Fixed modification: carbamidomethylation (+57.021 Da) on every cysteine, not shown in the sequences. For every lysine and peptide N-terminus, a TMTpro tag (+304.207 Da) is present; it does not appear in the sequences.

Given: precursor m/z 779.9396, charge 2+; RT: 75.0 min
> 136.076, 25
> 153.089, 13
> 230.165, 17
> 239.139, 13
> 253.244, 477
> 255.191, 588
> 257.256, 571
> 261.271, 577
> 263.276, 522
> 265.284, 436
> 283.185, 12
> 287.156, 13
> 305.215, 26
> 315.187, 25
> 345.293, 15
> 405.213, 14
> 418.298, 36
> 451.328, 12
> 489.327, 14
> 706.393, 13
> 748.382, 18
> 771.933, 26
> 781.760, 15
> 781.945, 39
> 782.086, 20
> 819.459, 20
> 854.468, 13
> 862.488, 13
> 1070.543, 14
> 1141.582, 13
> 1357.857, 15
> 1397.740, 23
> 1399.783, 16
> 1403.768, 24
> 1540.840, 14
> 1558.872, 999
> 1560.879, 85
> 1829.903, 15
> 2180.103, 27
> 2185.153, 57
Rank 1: LASENASMK
Match confidence: 90%
Modified residues: only the fixed ones | Calculated monoisotopic mass: 1557.8682 Da | Bonds covered: 5 of 8 | Source protein: Transcription factor MafG (Mafg, A0A9J7JNS4) | Location: 151-159 | Taxon: Cricetulus griseus | Neutral mass: 1557.865 Da
Peak annotations:
> 136.076, 25 [none]
> 153.089, 13 [none]
> 230.165, 17 [none]
> 239.139, 13 [none]
> 253.244, 477 [none]
> 255.191, 588 [none]
> 257.256, 571 [none]
> 261.271, 577 [none]
> 263.276, 522 [none]
> 265.284, 436 [none]
> 283.185, 12 [none]
> 287.156, 13 [none]
> 305.215, 26 [tag ion]
> 315.187, 25 [none]
> 345.293, 15 [none]
> 405.213, 14 [none]
> 418.298, 36 [b1]
> 451.328, 12 [y1]
> 489.327, 14 [b2]
> 706.393, 13 [none]
> 748.382, 18 [none]
> 771.933, 26 [none]
> 781.760, 15 [none]
> 781.945, 39 [none]
> 782.086, 20 [none]
> 819.459, 20 [b5]
> 854.468, 13 [y5]
> 862.488, 13 [none]
> 1070.543, 14 [y7]
> 1141.582, 13 [y8]
> 1357.857, 15 [none]
> 1397.740, 23 [none]
> 1399.783, 16 [none]
> 1403.768, 24 [none]
> 1540.840, 14 [none]
> 1558.872, 999 [prec]
> 1560.879, 85 [none]
> 1829.903, 15 [none]
> 2180.103, 27 [none]
> 2185.153, 57 [none]

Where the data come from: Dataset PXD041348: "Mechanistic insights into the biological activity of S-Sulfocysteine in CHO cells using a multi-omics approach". The sample was prepared from Cricetulus griseus. The sample was digested using trypsin. The data come from timsTOF Pro.